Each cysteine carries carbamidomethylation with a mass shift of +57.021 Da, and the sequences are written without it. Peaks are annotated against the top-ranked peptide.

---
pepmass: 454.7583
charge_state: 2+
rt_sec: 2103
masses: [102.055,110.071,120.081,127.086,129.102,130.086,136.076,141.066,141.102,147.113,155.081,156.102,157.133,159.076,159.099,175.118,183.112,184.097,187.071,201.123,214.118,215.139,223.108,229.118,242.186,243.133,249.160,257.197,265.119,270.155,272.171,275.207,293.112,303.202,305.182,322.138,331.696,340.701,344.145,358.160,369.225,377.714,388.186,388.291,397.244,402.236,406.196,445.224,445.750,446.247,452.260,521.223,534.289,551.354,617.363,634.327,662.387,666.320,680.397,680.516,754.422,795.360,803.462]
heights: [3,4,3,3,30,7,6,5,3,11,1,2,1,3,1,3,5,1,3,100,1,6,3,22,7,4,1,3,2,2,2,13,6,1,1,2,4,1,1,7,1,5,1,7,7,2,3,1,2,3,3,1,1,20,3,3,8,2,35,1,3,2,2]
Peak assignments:
imm E	102.055
y_1-H2O	129.102
y_1-NH3	130.086
imm Y	136.076
y_1	147.113
a_2	201.123
internal-LE-CO	215.139
b_2	229.118
internal-LK	242.186
internal-LE	243.133
y_2-H2O	257.197
internal-EY-CO	265.119
y_2	275.207
internal-EY	293.112
y_5-H2O²⁺	331.696
y_5²⁺	340.701
b_3	358.160
internal-LEY-H2O	388.186
y_3	388.291
y_6²⁺	397.244
internal-LEY	406.196
parent-H2O²⁺	445.750
parent-NH3²⁺	446.247
b_4	521.223
internal-EYLK	534.289
y_4	551.354
y_5-H2O	662.387
y_5	680.397
Ranking:
* DLEYLKK: 99%
Elemental formula: C42H69N9O13
Monoisotopic mass: 907.5015 Da
Precursor error: +0.6 ppm
Bond coverage: 6 of 6
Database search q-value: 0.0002
Organism: Marchantia polymorpha

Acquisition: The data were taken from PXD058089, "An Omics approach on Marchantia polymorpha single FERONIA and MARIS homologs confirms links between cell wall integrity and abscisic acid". Source organism: Marchantia polymorpha. The proteins underwent trypsin digestion. Instrument = Q Exactive Plus; fragmentation = HCD.